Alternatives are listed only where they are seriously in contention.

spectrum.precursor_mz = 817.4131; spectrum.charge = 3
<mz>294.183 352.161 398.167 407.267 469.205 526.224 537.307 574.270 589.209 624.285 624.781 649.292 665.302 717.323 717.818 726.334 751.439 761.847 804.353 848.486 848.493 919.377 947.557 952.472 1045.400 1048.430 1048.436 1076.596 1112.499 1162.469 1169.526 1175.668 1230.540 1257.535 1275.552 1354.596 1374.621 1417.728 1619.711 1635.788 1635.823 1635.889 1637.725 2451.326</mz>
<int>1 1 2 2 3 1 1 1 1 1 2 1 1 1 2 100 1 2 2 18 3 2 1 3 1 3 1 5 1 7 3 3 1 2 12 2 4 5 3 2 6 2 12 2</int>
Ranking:
1. QGQM[Oxidation]LTEDENIVEVPLTVQYK [0.99]
Modified residues: oxidation on M4; Chemical formula: C106H172N26O38S; Precursor error: +5.2 ppm; Share of listed intensity explained: 28%
Annotation: y4 537.307; y6 751.439; y7 848.486; y8 947.557; y9 1076.596; y10 1175.668; b5 574.270; b7 804.353; b8 919.377; b9 1048.430; b10 1162.469; b11 1275.552; b12 1374.621; b11-H2O 1257.535; b15-CH4SO 1635.788

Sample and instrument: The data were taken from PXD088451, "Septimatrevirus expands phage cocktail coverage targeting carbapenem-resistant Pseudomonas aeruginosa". The digestion used trypsin. Acquisition instrument: timsTOF HT.